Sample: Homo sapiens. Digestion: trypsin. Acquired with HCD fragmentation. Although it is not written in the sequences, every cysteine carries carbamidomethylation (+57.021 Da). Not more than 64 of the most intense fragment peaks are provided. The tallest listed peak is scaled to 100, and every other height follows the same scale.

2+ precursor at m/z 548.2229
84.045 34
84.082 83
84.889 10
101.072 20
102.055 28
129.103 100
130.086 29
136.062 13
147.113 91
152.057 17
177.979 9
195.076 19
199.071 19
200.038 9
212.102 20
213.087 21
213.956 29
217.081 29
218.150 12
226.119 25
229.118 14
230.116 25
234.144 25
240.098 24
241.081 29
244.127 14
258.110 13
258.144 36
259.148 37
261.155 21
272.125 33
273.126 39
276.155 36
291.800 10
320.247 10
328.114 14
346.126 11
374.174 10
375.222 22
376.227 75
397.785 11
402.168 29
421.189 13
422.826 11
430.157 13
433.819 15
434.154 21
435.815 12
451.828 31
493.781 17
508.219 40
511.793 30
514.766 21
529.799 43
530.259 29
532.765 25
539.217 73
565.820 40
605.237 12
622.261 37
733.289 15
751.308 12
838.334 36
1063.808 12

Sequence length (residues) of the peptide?
9 residues in total.

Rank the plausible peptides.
{"QESENSCNK": "secure, 99%"}

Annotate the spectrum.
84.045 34 imm E-H2O
84.082 83 imm K-NH3
84.889 10 unknown
101.072 20 a1
102.055 28 imm E
129.103 100 y1-H2O
130.086 29 y1-NH3
136.062 13 unknown
147.113 91 y1
152.057 17 unknown
177.979 9 unknown
195.076 19 unknown
199.071 19 unknown
200.038 9 unknown
212.102 20 unknown
213.087 21 unknown
213.956 29 unknown
217.081 29 unknown
218.150 12 unknown
226.119 25 unknown
229.118 14 unknown
230.116 25 a2
234.144 25 unknown
240.098 24 b2-H2O
241.081 29 b2-NH3
244.127 14 y2-NH3
258.110 13 b2
258.144 36 unknown
259.148 37 unknown
261.155 21 y2
272.125 33 unknown
273.126 39 unknown
276.155 36 unknown
291.800 10 unknown
320.247 10 unknown
328.114 14 b3-NH3
346.126 11 internal ESE
374.174 10 unknown
375.222 22 unknown
376.227 75 unknown
397.785 11 unknown
402.168 29 unknown
421.189 13 y3
422.826 11 unknown
430.157 13 unknown
433.819 15 unknown
434.154 21 unknown
435.815 12 unknown
451.828 31 unknown
493.781 17 unknown
508.219 40 y4
511.793 30 unknown
514.766 21 unknown
529.799 43 unknown
530.259 29 unknown
532.765 25 unknown
539.217 73 p-H2O 2+
565.820 40 unknown
605.237 12 y5-NH3
622.261 37 y5
733.289 15 y6-H2O
751.308 12 y6
838.334 36 y7
1063.808 12 unknown

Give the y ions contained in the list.
y1, y2, y3, y4, y5, y6 and y7.

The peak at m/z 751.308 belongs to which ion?
That peak, m/z 751.308, is y6: the last 6 residues (ENSCNK), charge 1+.

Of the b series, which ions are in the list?
b2.

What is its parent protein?
Protein PRRC2C (PRRC2C, Q9Y520), residues 614 to 622.